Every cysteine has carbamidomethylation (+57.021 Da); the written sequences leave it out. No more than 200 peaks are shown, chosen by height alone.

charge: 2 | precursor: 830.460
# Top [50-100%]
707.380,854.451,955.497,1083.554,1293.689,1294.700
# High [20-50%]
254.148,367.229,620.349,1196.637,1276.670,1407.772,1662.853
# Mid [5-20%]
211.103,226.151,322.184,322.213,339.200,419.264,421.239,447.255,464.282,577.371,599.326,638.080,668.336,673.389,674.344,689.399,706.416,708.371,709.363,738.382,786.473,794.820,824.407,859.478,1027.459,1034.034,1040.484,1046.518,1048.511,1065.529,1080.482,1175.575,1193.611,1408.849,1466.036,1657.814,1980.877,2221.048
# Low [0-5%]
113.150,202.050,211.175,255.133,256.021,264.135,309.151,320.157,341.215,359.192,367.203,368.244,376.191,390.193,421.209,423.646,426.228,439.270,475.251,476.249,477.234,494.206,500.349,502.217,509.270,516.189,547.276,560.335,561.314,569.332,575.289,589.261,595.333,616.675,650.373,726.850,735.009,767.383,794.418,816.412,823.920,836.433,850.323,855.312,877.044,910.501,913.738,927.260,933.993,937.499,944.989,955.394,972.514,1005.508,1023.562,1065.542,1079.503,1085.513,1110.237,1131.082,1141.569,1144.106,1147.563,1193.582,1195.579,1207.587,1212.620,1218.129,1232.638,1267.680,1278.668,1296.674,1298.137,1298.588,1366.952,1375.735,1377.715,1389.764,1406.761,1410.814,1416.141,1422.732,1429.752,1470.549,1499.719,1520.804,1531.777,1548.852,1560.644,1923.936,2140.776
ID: (+26.02)-INLPIQTFSALNFR - probable
Mods: an acetaldehyde adduct on the N-terminus; Monoisotopic mass: 1658.9144 Da; Backbone bonds with an ion: 10 of 13; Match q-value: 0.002; Protein's organism: Mus musculus; Observed mass: 1658.905 Da; Residues whose order the peaks leave open: A10-N12, F13-R14
Fragment assignments: {"322.184": "y2", "620.349": "y5", "707.380": "y6", "854.451": "y7", "955.497": "y8", "1083.554": "y9", "1196.637": "y10", "1293.689": "y11", "1406.761": "y12", "1520.804": "y13", "254.148": "b2", "367.229": "b3", "464.282": "b4", "577.371": "b5", "836.433": "y7-H2O", "937.499": "y8-H2O", "1065.542": "y9-H2O", "1276.670": "y11-NH3", "1389.764": "y12-NH3", "447.255": "b4-NH3", "560.335": "b5-NH3", "1023.562": "b9-NH3", "226.151": "a2", "339.200": "internal-PIQ", "674.344": "internal-PIQTFS", "1294.700": "y11+i"}

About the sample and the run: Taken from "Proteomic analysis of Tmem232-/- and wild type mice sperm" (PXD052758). The sample analysed here came from Mus musculus. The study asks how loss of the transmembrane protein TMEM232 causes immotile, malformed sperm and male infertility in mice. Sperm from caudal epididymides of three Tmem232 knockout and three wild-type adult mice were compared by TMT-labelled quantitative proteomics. Cleaved with trypsin. The mass spectrometer was timsTOF Pro. Processing: isotope clusters collapsed and converted to charge 1; other peaks left as measured.